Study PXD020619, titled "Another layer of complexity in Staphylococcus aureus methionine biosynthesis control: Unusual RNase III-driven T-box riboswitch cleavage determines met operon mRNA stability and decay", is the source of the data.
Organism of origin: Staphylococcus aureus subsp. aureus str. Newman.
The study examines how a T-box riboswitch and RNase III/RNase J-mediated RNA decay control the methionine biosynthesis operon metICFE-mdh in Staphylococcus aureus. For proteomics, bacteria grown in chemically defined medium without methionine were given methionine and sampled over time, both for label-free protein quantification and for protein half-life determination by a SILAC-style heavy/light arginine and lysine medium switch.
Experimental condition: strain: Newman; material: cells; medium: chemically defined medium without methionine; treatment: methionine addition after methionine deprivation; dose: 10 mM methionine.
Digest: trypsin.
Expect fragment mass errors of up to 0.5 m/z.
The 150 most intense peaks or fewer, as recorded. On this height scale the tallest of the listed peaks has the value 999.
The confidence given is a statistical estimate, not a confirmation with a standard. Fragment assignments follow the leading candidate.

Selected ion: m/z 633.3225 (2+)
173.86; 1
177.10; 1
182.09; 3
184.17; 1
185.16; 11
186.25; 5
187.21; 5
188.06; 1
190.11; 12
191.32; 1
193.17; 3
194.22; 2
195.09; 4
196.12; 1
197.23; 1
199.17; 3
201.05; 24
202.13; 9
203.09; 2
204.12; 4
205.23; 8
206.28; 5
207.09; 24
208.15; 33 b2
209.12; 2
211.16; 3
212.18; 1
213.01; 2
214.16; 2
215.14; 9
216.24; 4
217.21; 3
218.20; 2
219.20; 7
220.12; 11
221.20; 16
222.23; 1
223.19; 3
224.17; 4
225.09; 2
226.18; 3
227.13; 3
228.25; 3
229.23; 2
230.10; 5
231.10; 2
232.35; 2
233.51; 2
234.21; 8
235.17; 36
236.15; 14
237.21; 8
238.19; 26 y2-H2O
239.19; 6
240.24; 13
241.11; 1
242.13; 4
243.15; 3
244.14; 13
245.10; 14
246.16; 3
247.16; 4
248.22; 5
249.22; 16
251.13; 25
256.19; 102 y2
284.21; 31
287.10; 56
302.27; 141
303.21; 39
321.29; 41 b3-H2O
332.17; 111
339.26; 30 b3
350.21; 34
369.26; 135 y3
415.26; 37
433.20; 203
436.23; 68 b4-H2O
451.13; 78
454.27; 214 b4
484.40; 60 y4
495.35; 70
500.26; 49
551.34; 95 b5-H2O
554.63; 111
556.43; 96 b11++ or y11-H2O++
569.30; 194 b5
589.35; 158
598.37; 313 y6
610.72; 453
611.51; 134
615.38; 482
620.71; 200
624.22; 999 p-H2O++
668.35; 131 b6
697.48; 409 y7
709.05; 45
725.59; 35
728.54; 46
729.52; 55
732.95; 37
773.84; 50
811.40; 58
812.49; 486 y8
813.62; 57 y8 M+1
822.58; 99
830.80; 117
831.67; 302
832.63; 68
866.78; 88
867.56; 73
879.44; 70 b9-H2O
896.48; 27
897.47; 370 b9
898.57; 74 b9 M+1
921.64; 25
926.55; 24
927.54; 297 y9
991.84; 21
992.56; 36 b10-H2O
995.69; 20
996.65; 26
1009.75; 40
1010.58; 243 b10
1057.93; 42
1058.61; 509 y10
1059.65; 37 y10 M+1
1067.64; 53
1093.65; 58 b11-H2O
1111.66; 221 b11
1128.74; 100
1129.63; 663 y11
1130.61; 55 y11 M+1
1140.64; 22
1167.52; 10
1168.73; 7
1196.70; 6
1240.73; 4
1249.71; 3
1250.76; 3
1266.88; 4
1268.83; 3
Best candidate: K(+8.01)AMDDVGGDITK(+8.01) (secure, 99%)
PTMs: a heavy SILAC label on K1 and a heavy SILAC label on K12
Elemental formula: C39[13C]12H88N10[15N]4O20S
Theoretical neutral mass: 1264.6304 Da
Precursor mass error: +0.0 ppm
Intensity explained: 59%
Backbone bonds with an ion: 10 of 11
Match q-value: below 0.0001
Protein match: Aconitate hydratase A (acnA, P63433)
Position in protein: 105-116
Taxon: Staphylococcus aureus
Measured neutral mass: 1264.630 Da